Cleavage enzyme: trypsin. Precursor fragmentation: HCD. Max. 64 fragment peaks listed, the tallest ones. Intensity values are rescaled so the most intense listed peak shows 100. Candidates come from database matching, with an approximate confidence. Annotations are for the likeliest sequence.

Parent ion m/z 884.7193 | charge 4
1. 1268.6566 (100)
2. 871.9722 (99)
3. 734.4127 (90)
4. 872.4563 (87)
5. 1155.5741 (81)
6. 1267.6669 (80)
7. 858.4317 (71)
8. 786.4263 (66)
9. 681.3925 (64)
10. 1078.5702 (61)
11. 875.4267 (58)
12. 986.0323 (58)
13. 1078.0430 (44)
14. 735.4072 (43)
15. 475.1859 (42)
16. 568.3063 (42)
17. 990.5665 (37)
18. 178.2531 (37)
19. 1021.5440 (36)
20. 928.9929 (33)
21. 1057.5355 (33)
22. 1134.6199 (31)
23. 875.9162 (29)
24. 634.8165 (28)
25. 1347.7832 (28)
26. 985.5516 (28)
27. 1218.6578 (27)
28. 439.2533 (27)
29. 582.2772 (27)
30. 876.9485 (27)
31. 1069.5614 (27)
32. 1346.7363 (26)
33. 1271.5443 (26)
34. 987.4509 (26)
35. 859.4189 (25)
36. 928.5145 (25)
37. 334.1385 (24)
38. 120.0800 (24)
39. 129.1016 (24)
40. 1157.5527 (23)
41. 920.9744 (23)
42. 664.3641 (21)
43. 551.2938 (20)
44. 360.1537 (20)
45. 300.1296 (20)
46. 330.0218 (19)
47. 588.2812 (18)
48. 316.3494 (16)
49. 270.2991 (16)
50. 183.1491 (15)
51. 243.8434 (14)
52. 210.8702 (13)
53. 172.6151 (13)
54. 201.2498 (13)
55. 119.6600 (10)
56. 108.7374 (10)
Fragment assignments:
- y6+, 734.4127
- y8+, 990.5665
- y11+, 1346.7363
- y13++, 786.4263
- y15++, 871.9722
- y16++, 928.5145
- y20++, 1134.6199
- b5+, 568.3063
- b6+, 681.3925
- b10+, 1155.5741
- b11+, 1268.6566
- y19-NH3++, 1069.5614
- b6-NH3+, 664.3641
- int NAN, 300.1296
- int PFD, 360.1537
- int PEVL, 439.2533
- Imm-F, 120.0800
Best hit: KNPEVLPFDDIINANIGNPQQLDQKPLTFTR
P(correct): 0.90
PTMs: none; Formula: C158H251N43O49; Explained intensity: 39%; Cleavages seen: 10 of 30; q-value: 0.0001; Precursor neutral mass: 3534.848 Da; Order not fixed by the main ion series: K1-V5, P7-D10, I12-N15, G17-N18, P19-Q20, Q21-D23, Q24-K25, P26-R31